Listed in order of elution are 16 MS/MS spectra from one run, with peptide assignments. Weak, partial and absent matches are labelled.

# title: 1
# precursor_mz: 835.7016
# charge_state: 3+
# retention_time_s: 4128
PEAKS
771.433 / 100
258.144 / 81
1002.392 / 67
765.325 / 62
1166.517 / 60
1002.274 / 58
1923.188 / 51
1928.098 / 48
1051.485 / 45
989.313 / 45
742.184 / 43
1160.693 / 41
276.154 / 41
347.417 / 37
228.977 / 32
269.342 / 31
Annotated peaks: 276.154 is y2+ +EK, 765.325 is y7+, 1051.485 is y10+ +GTK, 1166.517 is y11+ +D, 258.144 is y2-H2O+
Assignment: KYADEFDQNDIDGTKAESSDEK 0.60
Measured neutral mass: 2504.083 Da

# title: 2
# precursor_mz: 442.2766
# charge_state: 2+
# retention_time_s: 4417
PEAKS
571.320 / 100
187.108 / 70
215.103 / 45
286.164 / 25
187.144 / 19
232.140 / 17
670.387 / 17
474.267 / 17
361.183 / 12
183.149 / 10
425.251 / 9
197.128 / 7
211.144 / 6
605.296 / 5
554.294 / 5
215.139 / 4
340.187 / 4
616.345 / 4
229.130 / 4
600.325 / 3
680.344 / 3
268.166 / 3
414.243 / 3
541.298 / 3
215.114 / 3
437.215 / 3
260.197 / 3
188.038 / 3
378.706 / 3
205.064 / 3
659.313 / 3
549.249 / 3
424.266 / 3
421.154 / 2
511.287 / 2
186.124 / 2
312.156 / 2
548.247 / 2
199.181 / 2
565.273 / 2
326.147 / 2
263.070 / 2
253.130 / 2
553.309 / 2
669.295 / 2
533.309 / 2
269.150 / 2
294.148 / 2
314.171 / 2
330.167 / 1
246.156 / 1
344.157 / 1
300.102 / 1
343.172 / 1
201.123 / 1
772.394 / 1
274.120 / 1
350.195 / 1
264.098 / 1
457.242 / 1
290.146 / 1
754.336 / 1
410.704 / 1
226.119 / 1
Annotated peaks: none made
Assignment: none found
Measured neutral mass: 882.539 Da
Part of the spectrum fits: DVVPLEGR (2+, m/z 442.75): 215.103 is b2+, 232.140 is y2+, 314.171 is b3+, 361.183 is y3+, 474.267 is y4+, 571.320 is y5+, 670.387 is y6+

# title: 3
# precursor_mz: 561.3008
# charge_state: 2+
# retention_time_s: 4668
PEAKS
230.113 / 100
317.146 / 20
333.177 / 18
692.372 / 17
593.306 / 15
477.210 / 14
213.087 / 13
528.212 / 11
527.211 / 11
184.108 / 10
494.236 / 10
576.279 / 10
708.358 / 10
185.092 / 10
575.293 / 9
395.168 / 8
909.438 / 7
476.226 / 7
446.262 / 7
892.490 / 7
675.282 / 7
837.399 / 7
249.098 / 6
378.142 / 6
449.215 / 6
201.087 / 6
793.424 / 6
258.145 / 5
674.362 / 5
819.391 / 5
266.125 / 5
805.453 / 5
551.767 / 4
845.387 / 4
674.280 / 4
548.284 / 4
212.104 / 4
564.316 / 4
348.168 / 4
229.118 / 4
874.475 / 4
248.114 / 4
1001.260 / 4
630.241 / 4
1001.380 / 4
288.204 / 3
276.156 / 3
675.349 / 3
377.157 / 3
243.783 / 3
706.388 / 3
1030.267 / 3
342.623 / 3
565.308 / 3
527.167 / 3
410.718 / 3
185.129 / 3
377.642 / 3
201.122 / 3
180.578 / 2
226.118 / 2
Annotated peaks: none made
Assignment: unknown
Measured neutral mass: 1120.587 Da

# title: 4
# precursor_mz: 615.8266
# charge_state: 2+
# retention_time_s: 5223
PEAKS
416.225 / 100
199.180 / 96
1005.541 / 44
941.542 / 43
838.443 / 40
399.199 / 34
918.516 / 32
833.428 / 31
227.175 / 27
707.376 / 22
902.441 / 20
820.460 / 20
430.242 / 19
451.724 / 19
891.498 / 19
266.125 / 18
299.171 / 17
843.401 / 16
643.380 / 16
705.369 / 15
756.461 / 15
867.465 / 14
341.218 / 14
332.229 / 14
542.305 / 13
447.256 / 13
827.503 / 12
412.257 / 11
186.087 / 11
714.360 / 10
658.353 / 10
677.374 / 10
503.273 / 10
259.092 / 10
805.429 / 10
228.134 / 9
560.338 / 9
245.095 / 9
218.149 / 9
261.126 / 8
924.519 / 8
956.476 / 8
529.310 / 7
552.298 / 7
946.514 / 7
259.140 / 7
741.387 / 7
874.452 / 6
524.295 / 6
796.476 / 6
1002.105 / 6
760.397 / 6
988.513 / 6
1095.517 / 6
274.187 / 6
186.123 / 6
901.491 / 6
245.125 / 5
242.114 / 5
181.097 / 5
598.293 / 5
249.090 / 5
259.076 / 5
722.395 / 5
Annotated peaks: none made
Assignment: unassigned
Measured neutral mass: 1229.639 Da
Part of the spectrum fits: RVGGATYQIPM[Oxidation]EVPASR (3+, m/z 616.65): 430.242 is y4+, 529.310 is y5+, 542.305 is b6+, 658.353 is y6+, 705.369 is b7+, 833.428 is b8+, 902.441 is y8+, 946.514 is b9+

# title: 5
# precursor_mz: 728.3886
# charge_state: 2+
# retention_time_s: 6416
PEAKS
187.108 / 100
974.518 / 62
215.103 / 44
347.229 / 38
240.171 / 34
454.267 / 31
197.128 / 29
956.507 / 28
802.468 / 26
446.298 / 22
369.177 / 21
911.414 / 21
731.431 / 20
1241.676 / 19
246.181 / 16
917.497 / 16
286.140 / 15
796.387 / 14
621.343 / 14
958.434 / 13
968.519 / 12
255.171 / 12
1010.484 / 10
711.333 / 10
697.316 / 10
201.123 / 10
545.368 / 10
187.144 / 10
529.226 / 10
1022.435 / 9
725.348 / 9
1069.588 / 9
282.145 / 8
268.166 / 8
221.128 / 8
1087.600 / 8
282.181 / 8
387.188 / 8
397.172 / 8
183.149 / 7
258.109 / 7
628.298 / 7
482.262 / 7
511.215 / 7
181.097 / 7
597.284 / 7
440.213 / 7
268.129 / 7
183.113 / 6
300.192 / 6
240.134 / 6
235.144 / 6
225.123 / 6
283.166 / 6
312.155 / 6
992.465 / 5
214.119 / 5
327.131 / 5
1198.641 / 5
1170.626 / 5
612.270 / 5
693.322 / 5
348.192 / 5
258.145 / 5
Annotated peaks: none made
Assignment: no reliable match
Measured neutral mass: 1454.763 Da

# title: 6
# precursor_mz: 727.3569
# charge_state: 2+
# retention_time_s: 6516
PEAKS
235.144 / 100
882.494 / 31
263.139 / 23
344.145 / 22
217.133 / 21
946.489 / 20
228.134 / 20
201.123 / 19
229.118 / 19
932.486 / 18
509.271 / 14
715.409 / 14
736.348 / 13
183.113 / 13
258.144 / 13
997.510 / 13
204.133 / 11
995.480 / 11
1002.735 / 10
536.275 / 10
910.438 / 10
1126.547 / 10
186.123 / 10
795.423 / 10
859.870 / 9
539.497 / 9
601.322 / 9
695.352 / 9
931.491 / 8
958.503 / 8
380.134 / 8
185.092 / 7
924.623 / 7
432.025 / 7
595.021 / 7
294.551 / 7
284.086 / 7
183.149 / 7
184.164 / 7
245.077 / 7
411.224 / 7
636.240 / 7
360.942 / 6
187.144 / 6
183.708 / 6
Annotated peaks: none made
Assignment: no confident match
Measured neutral mass: 1452.699 Da

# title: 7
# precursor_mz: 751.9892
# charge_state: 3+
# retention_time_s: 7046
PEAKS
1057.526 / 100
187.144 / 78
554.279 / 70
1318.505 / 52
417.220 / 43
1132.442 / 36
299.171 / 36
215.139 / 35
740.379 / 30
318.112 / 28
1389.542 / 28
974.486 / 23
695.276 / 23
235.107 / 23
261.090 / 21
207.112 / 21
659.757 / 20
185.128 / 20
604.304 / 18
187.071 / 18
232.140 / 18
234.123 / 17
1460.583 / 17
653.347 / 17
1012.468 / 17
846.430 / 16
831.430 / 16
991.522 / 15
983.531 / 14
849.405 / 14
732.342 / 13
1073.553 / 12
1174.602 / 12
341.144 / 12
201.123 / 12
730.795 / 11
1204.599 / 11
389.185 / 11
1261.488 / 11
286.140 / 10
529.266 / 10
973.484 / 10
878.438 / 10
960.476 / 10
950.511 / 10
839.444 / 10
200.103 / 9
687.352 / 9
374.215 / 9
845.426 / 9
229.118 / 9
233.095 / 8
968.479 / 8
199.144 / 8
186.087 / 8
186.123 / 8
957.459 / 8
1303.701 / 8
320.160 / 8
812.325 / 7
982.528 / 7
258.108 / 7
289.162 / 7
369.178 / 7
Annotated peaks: none made
Assignment: no confident match
Measured neutral mass: 2252.946 Da

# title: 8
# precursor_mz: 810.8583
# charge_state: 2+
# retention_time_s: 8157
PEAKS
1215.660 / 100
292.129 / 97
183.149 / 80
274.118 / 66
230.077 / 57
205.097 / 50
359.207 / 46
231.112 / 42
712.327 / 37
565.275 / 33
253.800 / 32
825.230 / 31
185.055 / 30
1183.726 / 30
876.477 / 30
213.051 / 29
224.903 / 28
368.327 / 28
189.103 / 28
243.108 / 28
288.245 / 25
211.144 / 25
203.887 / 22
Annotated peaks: none made
Assignment: unidentified
Measured neutral mass: 1619.702 Da

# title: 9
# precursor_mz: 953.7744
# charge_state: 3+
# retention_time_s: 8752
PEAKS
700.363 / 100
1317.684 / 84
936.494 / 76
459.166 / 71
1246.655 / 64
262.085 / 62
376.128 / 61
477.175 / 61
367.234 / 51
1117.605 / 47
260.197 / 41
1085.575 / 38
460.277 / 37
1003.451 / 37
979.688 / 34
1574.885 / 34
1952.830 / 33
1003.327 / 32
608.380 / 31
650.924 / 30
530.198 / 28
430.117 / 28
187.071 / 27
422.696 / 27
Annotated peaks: none made
Assignment: unknown
Measured neutral mass: 2858.301 Da
Part of the spectrum fits: M[Oxidation]NNTIAESVDLATAIAEK (2+, m/z 953.98): 262.085 is b2+, 376.128 is b3+, 460.277 is y4+, 477.175 is b4+, 1117.605 is y11+, 1246.655 is y12+, 1317.684 is y13+

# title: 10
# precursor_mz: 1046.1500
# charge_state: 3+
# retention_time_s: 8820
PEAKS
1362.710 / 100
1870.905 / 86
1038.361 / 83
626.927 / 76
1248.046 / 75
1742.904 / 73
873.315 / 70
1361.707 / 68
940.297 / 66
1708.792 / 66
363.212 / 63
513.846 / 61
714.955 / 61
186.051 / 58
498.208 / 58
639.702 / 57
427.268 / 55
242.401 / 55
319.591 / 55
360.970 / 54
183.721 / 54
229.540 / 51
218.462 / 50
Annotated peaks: none made
Assignment: not identified
Measured neutral mass: 3135.428 Da

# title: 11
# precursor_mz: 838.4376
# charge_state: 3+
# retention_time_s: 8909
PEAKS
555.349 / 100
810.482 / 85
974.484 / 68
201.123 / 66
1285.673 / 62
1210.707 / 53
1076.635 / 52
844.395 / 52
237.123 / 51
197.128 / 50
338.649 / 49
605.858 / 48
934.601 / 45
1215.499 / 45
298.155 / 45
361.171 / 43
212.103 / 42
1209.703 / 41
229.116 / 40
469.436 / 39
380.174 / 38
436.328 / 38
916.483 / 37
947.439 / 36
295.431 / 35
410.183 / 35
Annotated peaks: none made
Assignment: not identified
Measured neutral mass: 2512.291 Da

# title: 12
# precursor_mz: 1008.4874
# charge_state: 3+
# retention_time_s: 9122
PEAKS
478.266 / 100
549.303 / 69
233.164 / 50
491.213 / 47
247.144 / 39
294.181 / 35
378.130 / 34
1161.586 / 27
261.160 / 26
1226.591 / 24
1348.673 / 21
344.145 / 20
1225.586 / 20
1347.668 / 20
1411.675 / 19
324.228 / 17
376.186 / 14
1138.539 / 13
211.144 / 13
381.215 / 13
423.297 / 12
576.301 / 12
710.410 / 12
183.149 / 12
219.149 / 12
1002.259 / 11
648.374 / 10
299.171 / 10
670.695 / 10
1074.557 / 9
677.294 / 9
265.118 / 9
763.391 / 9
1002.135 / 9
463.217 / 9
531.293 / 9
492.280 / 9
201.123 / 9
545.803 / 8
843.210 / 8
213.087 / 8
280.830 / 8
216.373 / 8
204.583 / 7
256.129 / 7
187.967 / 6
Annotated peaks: none made
Assignment: no confident match
Measured neutral mass: 3022.440 Da
Part of the spectrum fits: LFDDIWSGSQM[Oxidation]AVAPSFK (2+, m/z 1007.98): 261.160 is b2+, 294.181 is y2+, 376.186 is b3+, 381.215 is y3+, 478.266 is y4+, 491.213 is b4+, 549.303 is y5+, 648.374 is y6+, 1225.586 is y12+, 1411.675 is y13+

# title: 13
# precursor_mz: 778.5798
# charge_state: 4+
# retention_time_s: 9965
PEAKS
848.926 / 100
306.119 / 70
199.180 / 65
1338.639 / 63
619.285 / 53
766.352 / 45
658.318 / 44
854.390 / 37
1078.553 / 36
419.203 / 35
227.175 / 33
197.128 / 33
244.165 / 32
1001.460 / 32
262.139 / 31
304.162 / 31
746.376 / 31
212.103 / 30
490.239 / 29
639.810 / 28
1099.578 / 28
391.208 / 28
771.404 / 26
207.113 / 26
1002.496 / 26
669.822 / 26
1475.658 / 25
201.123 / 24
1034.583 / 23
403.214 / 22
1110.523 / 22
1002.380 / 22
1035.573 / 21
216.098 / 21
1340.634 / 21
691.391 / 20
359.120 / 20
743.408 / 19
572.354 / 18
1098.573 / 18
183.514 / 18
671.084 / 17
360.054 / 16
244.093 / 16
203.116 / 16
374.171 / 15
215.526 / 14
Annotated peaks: none made
Assignment: no peptide assigned
Measured neutral mass: 3110.290 Da

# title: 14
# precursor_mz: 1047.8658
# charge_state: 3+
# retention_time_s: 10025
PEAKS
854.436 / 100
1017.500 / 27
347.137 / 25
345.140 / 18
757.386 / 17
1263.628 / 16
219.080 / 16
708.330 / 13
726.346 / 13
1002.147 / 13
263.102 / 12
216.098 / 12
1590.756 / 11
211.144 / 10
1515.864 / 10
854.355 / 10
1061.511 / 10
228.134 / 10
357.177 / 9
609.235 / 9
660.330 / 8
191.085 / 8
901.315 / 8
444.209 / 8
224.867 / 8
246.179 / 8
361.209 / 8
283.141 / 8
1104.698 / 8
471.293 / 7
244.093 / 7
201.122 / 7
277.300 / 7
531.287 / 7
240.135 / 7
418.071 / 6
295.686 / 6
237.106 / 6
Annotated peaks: none made
Assignment: unidentified
Measured neutral mass: 3140.576 Da
Part of the spectrum fits: M[Oxidation]AQFDYLINRPLTVQAFVYPPEAGQQK (3+, m/z 1047.53): 219.080 is b2+, 347.137 is b3+, 531.287 is y5+, 609.235 is b5+, 660.330 is y6+, 757.386 is y7+, 854.436 is y8+, 1017.500 is y9+

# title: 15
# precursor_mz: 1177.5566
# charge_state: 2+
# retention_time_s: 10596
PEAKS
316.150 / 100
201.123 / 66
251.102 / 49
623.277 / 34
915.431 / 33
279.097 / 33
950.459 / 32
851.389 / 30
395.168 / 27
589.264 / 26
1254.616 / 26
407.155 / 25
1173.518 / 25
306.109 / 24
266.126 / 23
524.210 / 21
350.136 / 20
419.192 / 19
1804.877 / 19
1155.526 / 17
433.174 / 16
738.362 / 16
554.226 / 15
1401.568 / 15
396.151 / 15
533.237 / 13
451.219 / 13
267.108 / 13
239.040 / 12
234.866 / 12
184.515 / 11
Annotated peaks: none made
Assignment: not identified
Measured neutral mass: 2353.099 Da

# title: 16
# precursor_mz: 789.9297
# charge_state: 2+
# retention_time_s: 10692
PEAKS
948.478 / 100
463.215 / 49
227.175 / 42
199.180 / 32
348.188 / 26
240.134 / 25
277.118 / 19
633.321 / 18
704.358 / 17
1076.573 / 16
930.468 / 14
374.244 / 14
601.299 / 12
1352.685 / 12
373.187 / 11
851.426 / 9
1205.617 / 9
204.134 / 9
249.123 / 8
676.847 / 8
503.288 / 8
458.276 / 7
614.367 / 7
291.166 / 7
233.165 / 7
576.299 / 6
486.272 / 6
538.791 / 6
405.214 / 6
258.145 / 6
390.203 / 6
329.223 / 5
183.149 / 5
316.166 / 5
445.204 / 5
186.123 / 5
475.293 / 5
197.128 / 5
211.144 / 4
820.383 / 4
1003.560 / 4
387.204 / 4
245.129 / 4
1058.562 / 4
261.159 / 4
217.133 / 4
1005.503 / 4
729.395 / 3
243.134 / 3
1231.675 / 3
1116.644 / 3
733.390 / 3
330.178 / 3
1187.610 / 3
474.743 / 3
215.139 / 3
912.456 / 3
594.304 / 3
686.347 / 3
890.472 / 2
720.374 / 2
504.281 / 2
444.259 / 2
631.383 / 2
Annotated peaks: 204.134 is y2+ +GK, 261.159 is y3+ +G, 348.188 is y4+ +S, 504.281 is y5+ +R, 258.145 is b2+ +KE, 1231.675 is b10+, 186.123 is y2-H2O+, 330.178 is y4-H2O+, 486.272 is y5-H2O+, 1076.573 is y10-NH3+, 538.791 is y10-NH3++, 240.134 is b2-H2O+
Assignment: KEDLLIDTFRSGGK 0.35
Measured neutral mass: 1577.845 Da

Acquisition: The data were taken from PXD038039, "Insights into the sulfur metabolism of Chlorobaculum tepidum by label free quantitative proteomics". Organism: Chlorobaculum tepidum TLS. The sample: material: whole cell lysate; time: 20 hours post incubation. Enzyme used for proteolysis: trypsin. The fragmentation method was HCD.